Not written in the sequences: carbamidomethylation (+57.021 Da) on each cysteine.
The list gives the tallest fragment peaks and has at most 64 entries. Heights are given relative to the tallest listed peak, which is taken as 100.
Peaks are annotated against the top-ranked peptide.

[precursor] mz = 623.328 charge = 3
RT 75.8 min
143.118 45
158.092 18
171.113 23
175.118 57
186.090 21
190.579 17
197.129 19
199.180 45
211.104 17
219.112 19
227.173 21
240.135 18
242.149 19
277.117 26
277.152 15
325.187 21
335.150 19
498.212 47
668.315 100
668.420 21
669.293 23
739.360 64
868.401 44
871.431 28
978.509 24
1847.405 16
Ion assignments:
143.118: internal-LG-CO
158.092: y_1-NH3
171.113: internal-LG
175.118: y_1
199.180: a_2
227.173: b_2
242.149: internal-AGL
277.117: internal-FE
277.152: internal-LY
335.150: y_2
498.212: y_3
668.315: y_5
739.360: y_6
868.401: y_7
Possible sequences:
- LLGQVSAALFEAGLYCR, probability 90%
Modified residues: only the fixed ones
Elemental formula: C84H134N22O24S
Theoretical neutral mass: 1866.9662 Da
Matched intensity: 69%
Backbone bonds with an ion: 7 of 16
Protein match: Probable aminotransferase Rv3329 (Rv3329, O53379)
Organism: Mycobacterium tuberculosis
Neutral mass: 1866.962 Da

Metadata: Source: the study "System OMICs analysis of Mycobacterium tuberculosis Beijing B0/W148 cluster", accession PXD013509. Species of origin: Mycobacterium tuberculosis. The sample: material: cells; medium: Middlebrook 7H9 with OADC; extract: whole-cell lysate, in-gel trypsin digest. Digestion was done with trypsin. What were the spectra measured on? Q Exactive.